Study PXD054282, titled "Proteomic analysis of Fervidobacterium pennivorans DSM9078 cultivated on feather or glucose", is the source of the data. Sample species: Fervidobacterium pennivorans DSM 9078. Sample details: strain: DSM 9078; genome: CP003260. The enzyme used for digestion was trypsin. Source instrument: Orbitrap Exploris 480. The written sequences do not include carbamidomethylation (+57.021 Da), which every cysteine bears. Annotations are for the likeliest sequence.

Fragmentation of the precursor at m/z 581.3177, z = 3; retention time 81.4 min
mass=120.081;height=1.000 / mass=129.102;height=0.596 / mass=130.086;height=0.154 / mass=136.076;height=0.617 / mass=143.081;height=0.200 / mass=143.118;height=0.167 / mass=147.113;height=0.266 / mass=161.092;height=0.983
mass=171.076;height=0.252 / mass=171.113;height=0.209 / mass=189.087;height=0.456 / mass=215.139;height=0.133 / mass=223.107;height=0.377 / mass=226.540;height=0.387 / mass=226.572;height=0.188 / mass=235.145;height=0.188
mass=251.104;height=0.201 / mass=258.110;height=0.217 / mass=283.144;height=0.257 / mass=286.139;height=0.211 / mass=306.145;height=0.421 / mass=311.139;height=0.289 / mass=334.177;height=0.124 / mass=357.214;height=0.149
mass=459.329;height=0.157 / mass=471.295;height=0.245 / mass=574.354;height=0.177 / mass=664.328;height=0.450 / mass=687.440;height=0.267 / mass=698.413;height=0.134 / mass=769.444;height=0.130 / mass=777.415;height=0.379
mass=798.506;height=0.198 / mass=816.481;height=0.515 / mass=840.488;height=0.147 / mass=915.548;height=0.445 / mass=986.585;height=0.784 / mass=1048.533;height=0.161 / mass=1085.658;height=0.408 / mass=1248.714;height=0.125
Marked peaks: immonium F = 120.081; a2 = 161.092; y9 = 986.585; immonium Y = 136.076; y1-H2O = 129.102; y7 = 816.481; b2 = 189.087; y8 = 915.548; internal SAF = 306.145; y10 = 1085.658; internal FY = 311.139; y6 = 687.440; y1 = 147.113; internal FY-CO = 283.144; b2-H2O = 171.076; b3-H2O = 258.110; y5 = 574.354; y4 = 459.329; y1-NH3 = 130.086; internal LDK = 357.214; y11 = 1248.714; internal YVA = 334.177
Match: TSSAFYVAVELDKLAK
Posterior probability: 0.99
Bonds covered: 10 of 15
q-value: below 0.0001
Source protein: CBM20 domain-containing protein (Ferpe_1782, H9UE92)
Organism: Fervidobacterium pennivorans
Residues whose order the peaks leave open: T1-S2, S3-F5, K13-A15
Likely interfering peptide: LGDVLGMGLMR, charge 2, m/z 581.31; its peaks: b2 = 171.113; b3 = 286.139; y6 = 664.328; y7 = 777.415; y10 = 1048.533